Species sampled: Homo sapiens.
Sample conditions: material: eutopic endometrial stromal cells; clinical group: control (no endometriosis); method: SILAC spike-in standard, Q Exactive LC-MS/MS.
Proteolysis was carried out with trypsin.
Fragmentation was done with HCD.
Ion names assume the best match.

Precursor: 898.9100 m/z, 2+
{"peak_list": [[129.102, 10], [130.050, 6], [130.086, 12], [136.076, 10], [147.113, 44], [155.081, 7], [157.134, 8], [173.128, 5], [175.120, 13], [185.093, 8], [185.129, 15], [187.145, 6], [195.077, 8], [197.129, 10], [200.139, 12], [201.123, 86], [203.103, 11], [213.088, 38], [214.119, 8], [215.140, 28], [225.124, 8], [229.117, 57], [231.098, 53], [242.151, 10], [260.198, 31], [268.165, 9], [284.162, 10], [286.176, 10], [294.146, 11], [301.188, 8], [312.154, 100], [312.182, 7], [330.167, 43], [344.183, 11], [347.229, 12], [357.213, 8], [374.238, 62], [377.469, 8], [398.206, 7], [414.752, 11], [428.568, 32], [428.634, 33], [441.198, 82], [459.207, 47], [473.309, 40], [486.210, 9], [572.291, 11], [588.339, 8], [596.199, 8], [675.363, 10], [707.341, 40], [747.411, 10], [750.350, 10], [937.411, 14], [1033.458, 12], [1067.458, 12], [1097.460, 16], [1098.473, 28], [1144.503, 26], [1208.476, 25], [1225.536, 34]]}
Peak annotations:
312.154: b3-H2O
201.123: a2
441.198: b4-H2O
374.238: y3
229.117: b2
231.098: internal-TE
459.207: b4
147.113: y1
330.167: b3
473.309: y4
213.088: internal-TE-H2O
1225.536: y10
260.198: y2
215.140: internal-LT
1208.476: y10-NH3
1097.460: y9
130.086: y1-NH3
1033.458: y9-CH4SO
344.183: internal-LTE
572.291: b5
203.103: internal-TE-CO
242.151: internal-IQ
675.363: y6
197.129: internal-LT-H2O
129.102: y1-H2O
214.119: internal-VN
588.339: y5
357.213: y3-NH3
187.145: internal-LT-CO
Putative peptide: DLTEIQC[Carbamidomethyl]DM[Oxidation]SDVNLK - 0.99
Elemental formula: C72H121N19O30S2
Theoretical neutral mass: 1795.7968 Da
Error: +4.8 ppm
From protein: Microtubule-actin cross-linking factor 1, isoforms 1/2/3/4/5 (MACF1, Q9UPN3)
Position in protein: 4431-4445
Taxon: Homo sapiens
Precursor neutral mass: 1795.805 Da